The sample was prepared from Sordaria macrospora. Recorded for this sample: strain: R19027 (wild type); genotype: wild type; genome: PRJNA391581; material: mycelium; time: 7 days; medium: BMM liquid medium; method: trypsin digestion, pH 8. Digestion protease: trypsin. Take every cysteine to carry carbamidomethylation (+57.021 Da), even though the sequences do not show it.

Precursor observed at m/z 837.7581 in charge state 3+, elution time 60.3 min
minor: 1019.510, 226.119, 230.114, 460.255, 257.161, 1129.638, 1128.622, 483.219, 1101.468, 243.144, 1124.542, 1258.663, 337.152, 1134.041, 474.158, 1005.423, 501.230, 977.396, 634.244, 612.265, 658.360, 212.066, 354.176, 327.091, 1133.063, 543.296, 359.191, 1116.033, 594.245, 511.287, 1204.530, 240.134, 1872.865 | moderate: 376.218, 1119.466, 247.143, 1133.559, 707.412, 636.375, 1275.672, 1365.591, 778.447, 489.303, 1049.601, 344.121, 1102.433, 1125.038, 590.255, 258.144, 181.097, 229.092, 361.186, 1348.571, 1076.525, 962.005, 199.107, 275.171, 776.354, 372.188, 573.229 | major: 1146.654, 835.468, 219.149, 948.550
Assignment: FVNNDFQENKEPTIGAAFLTQK [0.99]
Modifications: none
Calculated mass: 2510.2442 Da
Error: +3.3 ppm
Backbone bonds with an ion: 13 of 21
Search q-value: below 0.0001
Species: Sordaria macrospora
Marked peaks: 1146.654 y11 | 835.468 y8 | 219.149 a2 | 948.550 y9 | 376.218 y3 | 247.143 b2 | 707.412 y6 | 636.375 y5 | 1365.591 b11 | 778.447 y7 | 489.303 y4 | 1049.601 y10 | 344.121 int NND | 590.255 b5 | 258.144 y2-NH3 | 181.097 int PT-H2O | 229.092 int NN | 361.186 b3 | 1348.571 b11-NH3 | 199.107 int PT | 275.171 y2 | 372.188 int ENK | 573.229 b5-NH3 | 230.114 int TQ | 257.161 y2-H2O | 1129.638 y11-NH3 | 1128.622 y11-H2O | 243.144 int NK | 1124.542 y20-NH3 2+ | 1258.663 y12-NH3 | 501.230 int ENKE | 977.396 b8-NH3 | 354.176 int ENK-H2O | 1133.063 y20 2+ | 359.191 y3-NH3 | 511.287 int PTIGAA